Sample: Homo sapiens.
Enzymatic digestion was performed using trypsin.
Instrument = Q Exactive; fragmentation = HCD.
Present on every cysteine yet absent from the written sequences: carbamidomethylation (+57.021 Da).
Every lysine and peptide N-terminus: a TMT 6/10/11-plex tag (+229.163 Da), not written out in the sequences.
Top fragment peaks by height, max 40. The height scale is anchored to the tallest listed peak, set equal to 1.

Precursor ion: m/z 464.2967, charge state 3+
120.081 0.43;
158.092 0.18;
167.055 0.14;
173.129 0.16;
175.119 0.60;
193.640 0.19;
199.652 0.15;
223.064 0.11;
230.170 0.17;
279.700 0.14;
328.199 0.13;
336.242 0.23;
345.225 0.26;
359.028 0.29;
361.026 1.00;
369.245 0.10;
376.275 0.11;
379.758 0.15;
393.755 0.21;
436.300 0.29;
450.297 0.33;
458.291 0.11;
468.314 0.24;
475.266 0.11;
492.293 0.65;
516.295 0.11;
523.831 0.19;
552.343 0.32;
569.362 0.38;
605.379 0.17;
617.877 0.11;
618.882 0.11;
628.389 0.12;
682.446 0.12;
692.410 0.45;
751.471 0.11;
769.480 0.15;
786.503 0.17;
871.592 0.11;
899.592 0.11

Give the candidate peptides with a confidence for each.
RVTLSLFGLR
P(correct): 99%

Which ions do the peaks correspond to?
y4 492.293, y1 175.119, y6 692.410, Imm-F 120.081, b3-NH3 569.362, b6++ 450.297, b8++ 552.343, y3 345.225, b2-NH3 468.314, b5++ 393.755, b1++ 193.640, b7++ 523.831, y1-NH3 158.092, intact tag 230.170, b5 786.503, y5 605.379, b5-NH3 769.480, y3-NH3 328.199, b4-NH3 682.446, a6 871.592, b6 899.592, y4-NH3 475.266, prec-H2O+++ 458.291

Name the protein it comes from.
GEM-interacting protein (GMIP, Q9P107), residues 309 to 318.

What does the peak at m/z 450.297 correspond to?
m/z 450.297 represents b6++, namely the first 6 residues (RVTLSL), charge 2+.